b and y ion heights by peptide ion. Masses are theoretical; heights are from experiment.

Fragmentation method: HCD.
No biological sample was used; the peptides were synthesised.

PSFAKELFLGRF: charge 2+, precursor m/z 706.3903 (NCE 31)
185.092 ... 240 b2
322.187 ... 30 y2
332.160 ... 360 b3
379.209 ... 160 y3
403.198 ... 320 b4
492.293 ... 180 y4
505.295 ... 220 y8²⁺
531.293 ... 200 b5
540.814 ... 90 y9²⁺
614.348 ... 260 y10²⁺
623.851 ... 200 b11²⁺
639.361 ... 460 y5
657.864 ... 470 y11²⁺
660.335 ... 110 b6
752.445 ... 509 y6
773.419 ... 120 b7
881.488 ... 999 y7
920.488 ... 100 b8
1009.583 ... 689 y8
1033.572 ... 60 b9
1080.620 ... 490 y9
1227.688 ... 230 y10
1314.720 ... 200 y11

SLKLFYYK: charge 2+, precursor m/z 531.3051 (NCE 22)
147.113 ... 250 y1
201.123 ... 290 b2
310.176 ... 140 y2
329.218 ... 70 b3
431.247 ... 999 y6²⁺
442.302 ... 160 b4
473.239 ... 110 y3
487.789 ... 130 y7²⁺
589.371 ... 70 b5
620.308 ... 290 y4
733.392 ... 519 y5
752.434 ... 110 b6
861.487 ... 490 y6
915.497 ... 150 b7

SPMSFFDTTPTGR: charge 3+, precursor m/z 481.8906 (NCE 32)
175.119 ... 152 y1
185.092 ... 195 b2
215.624 ... 65 y4²⁺
232.140 ... 43 y2
266.148 ... 22 y5²⁺
316.133 ... 87 b3
333.188 ... 87 y3
403.165 ... 141 b4
430.241 ... 999 y4
531.289 ... 98 y5
550.233 ... 130 b5
632.336 ... 54 y6
697.301 ... 98 b6
747.363 ... 43 y7
812.328 ... 185 b7